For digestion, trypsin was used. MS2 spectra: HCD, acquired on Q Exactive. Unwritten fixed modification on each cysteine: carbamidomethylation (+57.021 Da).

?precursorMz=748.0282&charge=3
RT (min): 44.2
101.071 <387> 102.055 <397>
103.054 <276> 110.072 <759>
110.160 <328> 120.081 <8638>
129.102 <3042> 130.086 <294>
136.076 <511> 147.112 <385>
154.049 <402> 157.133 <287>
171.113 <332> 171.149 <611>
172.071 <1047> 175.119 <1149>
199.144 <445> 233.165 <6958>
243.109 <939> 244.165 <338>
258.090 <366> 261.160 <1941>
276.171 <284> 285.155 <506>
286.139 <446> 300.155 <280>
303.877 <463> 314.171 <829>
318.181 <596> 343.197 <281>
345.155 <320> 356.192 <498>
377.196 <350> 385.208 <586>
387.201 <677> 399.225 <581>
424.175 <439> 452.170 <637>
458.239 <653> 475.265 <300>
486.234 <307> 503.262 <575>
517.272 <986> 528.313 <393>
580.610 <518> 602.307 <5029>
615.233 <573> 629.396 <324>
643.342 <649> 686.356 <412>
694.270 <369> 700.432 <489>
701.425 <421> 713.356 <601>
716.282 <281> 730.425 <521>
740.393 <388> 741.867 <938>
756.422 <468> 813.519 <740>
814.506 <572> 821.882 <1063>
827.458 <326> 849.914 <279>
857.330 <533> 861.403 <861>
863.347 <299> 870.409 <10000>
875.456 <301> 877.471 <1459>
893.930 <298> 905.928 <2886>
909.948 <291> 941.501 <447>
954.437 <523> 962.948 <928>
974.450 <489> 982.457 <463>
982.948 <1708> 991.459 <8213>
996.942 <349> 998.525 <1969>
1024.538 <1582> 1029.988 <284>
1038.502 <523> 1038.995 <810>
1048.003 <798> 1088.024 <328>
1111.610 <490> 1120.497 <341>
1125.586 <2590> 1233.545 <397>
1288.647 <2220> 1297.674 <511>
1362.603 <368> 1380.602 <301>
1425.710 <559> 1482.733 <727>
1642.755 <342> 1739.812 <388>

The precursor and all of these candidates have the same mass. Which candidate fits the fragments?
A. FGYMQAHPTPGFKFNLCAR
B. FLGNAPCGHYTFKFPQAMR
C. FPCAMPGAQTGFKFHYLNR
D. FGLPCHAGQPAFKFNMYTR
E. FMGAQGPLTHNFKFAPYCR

It's B: FLGNAPCGHYTFKFPQAMR. In terms of matched b and y ions, the counts are 2 for A, 22 for B, 2 for C, 5 for D and 2 for E.

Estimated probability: 99%
Peak annotations: immonium Q (101.071); immonium H (110.072); immonium F (120.081); immonium Y (136.076); int LG (171.113); int GN (172.071); y1 (175.119); a2 (233.165); int GNA (243.109); int PC (258.090); b2 (261.160); int FK (276.171); int LGN (285.155); b3 (318.181); int LGNA (356.192); y3 (377.196); int PCGH (452.170); a5 (475.265); b5-NH3 (486.234); b5 (503.262); y5 (602.307); int PCGHY (615.233); y11++ (713.356); int PCGHYT (716.282); y12++ (741.867); y13++ (821.882); y14-H2O++ (861.403); y14++ (870.409); y7 (877.471); y15++ (905.928); y16++ (962.948); y17-H2O++ (982.457); y17-NH3++ (982.948); y17++ (991.459); y8 (1024.538); y18-H2O++ (1038.995); y18++ (1048.003); y9 (1125.586); y10 (1288.647); y11 (1425.710); y12 (1482.733); y13 (1642.755); y14 (1739.812)